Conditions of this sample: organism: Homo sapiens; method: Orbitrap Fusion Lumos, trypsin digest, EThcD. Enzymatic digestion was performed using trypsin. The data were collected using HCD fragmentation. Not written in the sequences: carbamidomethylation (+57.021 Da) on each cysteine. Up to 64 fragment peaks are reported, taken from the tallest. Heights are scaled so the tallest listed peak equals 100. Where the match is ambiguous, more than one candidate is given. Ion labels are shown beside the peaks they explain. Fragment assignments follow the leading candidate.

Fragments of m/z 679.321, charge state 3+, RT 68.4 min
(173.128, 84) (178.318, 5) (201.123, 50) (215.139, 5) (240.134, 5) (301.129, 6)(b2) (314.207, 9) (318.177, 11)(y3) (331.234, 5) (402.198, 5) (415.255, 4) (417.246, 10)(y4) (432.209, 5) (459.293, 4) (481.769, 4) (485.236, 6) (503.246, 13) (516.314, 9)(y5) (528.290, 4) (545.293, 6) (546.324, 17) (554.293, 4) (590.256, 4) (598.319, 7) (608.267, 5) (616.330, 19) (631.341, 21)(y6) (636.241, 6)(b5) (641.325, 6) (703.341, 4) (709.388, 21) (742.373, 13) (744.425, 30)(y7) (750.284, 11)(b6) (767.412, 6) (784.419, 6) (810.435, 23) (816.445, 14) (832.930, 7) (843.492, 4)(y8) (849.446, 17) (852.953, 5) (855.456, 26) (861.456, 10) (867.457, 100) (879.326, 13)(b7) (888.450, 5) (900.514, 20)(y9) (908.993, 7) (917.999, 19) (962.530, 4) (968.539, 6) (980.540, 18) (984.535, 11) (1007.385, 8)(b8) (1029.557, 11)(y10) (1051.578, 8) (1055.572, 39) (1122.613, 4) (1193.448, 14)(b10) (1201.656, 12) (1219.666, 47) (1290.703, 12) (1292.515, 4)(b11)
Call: YHGYDNEQEGVLDVVNGK (very strong)
Modifications: none
Molecular formula: C88H130N24O32
Monoisotopic mass: 2034.9283 Da
Explained intensity: 20%
Neutral mass: 2034.941 Da
Likely interfering peptide: TVITSDKAPAAIGTYSQAIK (3+, m/z 679.04): b2 201.12, b3 314.21, y3 331.23, b4 415.26, y4 459.29, y5 546.32, y6 709.39, y7 810.44, b8 816.45, y8 867.46, y9 980.54, b10 984.54, y10 1051.58, b11 1055.57, y11 1122.61, y12 1219.67, y13 1290.70